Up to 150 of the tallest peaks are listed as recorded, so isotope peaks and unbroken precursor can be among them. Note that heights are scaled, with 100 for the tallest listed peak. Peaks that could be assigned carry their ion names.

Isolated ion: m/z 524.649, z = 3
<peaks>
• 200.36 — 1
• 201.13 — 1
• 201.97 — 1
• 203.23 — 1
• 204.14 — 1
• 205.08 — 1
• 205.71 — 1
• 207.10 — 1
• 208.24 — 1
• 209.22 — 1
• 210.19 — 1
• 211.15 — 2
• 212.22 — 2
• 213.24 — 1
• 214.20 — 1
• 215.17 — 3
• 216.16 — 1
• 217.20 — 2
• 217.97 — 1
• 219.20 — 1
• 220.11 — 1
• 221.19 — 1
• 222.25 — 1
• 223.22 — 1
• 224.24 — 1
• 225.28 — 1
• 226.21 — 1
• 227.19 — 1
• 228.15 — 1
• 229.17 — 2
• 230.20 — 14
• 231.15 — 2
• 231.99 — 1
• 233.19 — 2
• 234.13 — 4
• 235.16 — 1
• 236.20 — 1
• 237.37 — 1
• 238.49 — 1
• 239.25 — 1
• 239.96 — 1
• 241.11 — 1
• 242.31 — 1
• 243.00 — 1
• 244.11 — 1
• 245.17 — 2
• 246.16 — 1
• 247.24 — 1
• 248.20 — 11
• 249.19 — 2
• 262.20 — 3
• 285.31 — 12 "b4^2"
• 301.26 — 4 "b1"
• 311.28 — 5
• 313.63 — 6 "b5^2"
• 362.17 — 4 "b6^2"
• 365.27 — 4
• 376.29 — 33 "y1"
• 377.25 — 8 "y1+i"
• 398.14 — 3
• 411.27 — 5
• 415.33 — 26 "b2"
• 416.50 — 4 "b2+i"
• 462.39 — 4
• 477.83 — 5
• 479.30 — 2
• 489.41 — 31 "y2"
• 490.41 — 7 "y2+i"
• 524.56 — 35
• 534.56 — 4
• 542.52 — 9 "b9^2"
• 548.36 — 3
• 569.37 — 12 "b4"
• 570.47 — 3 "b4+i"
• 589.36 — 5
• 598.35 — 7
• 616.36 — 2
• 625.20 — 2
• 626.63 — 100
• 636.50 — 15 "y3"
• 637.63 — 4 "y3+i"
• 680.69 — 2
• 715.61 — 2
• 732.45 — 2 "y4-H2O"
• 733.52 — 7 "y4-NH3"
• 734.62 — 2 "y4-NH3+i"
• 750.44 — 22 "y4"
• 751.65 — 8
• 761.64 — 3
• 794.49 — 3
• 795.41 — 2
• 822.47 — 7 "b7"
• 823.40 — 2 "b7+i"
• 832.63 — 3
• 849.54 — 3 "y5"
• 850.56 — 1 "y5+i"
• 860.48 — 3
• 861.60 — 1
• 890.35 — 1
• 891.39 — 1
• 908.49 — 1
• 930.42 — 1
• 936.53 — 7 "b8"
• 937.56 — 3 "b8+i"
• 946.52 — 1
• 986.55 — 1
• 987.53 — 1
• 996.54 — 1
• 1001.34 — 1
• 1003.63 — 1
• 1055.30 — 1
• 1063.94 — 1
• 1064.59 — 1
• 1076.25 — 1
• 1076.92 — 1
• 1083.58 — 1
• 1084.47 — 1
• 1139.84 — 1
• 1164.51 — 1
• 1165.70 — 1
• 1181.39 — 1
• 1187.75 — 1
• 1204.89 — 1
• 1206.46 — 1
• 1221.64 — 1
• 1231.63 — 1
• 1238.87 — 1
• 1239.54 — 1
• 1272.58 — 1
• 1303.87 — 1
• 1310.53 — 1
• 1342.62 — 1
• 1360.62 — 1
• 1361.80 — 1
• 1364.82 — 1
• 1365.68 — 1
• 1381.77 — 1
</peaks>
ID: [+229.1629]-ANPGGPVNFLK[+229.1629]
Confidence: confident
Modified residues: a TMT 6/10/11-plex tag on the N-terminus and a TMT 6/10/11-plex tag on K11; Elemental formula: C67[13C]8H120N16[15N]2O18; Calculated monoisotopic mass: 1570.9237 Da; Backbone bonds with an ion: 9 of 10; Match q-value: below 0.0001; Source protein: Toll-like receptor 3 (Tlr3, Q99MB1); Position in protein: 550-560; Taxon: Mus musculus; Precursor neutral mass: 1570.925 Da; Residues the ladder does not order: P3-G4

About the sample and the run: The sample material stems from Mus musculus. Enzymatic digestion was performed using trypsin. The data come from Orbitrap Eclipse. Fragments were measured at unit resolution, so match them within 0.5 m/z.